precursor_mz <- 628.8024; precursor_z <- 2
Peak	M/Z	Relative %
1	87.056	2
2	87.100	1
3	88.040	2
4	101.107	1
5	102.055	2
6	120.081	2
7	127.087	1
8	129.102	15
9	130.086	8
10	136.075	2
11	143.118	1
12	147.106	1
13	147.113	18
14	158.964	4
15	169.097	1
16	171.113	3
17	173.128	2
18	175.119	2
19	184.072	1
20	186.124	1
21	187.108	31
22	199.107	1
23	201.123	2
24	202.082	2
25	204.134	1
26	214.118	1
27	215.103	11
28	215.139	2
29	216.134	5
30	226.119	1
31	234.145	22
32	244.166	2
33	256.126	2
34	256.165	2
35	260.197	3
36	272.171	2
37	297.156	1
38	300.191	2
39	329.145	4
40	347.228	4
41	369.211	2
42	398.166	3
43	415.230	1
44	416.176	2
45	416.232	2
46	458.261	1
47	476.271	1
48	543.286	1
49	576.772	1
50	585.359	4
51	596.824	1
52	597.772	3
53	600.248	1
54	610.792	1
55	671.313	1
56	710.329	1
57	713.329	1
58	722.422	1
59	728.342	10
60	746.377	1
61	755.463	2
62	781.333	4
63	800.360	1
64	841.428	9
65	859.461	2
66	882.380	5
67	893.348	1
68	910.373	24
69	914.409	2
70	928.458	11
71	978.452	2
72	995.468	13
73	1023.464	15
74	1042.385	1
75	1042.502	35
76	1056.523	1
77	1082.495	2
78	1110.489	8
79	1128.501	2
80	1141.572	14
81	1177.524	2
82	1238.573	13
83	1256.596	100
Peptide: DVNSITEEISK and a sodium ion in place of a proton (+21.982 Da), position not fixed by the fragments
Match confidence: 90%
Close rivals: -
Source protein: Putative membrane protein (NCAV_0243, A0A2K5AP76)
Protein's organism: Candidatus Nitrosocaldus
Peak annotations:
- N immonium, 87.056
- a1, 88.040
- K immonium, 101.107
- E immonium, 102.055
- y1-H2O, 129.102
- y1-NH3, 130.086
- y1, 147.113
- internal SI-CO, 173.128
- internal NS-H2O, 184.072
- internal VN-CO, 186.124
- a2, 187.108
- internal SI, 201.123
- internal NS, 202.082
- internal VN, 214.118
- b2, 215.103
- internal IT, 215.139
- y2-H2O, 216.134
- y2, 234.145
- b3, 329.145
- y3, 347.228
- b4-H2O, 398.166
- b4, 416.176
- y4-H2O, 458.261
- y4, 476.271
- y6-H2O, 710.329
- y6, 728.342
- b7, 781.333
- y7, 841.428
- a8, 882.380
- b8-NH3, 893.348
- b8, 910.373
- y8, 928.458
- a9, 995.468
- b9, 1023.464
- y9, 1042.502
- a10, 1082.495
- b10, 1110.489
- y10, 1141.572
- precursor, 1256.596

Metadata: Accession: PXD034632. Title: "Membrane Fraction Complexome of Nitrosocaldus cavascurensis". The sample material stems from Candidatus Nitrosocaldus cavascurensis. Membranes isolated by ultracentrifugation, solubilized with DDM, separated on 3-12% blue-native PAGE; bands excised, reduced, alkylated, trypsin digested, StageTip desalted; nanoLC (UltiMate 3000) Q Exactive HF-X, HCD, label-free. Sample details: material: cell membrane fraction; medium: freshwater medium with 1 mM ammonium chloride and 1 mM pyruvate; setting: bioreactor batch culture at 68 °C, pH 7.0; extract: n-dodecyl-beta-D-maltoside solubilized membrane proteins, blue-native PAGE gel bands. The proteins had been digested by trypsin. Processing: isotope clusters collapsed and converted to charge 1; other peaks left as measured.